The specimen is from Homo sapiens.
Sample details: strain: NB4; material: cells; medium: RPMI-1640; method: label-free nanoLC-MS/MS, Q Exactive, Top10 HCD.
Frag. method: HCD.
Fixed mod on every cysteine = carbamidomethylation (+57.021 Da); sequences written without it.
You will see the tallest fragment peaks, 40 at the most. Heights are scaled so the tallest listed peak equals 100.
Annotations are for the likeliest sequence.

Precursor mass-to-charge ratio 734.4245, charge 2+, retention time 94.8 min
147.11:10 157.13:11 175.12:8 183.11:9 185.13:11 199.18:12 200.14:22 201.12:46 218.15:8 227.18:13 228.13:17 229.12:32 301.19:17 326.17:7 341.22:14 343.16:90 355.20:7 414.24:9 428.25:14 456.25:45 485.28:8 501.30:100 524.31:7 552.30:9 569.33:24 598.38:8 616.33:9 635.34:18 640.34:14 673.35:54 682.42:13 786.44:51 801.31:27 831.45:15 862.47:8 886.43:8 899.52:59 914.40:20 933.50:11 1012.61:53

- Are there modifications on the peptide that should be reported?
  No, none to report.

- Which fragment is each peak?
  147.11 -> y1; 218.15 -> y2; 501.30 -> y5; 616.33 -> y6; 673.35 -> y7; 786.44 -> y8; 899.52 -> y9; 1012.61 -> y10; 229.12 -> b2; 343.16 -> b3; 456.25 -> b4; 569.33 -> b5; 682.42 -> b6; 200.14 -> y2-18; 552.30 -> b5-17; 201.12 -> a2; 428.25 -> a4; 199.18 -> int IL-28; 227.18 -> int IL; 228.13 -> int IN; 341.22 -> int INI; 355.20 -> int PSVA

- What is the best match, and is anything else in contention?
  DINILLIGDPSVAK, probability 99%

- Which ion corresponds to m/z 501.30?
  That peak, m/z 501.30, is y5: the last 5 residues (PSVAK), charge 1+.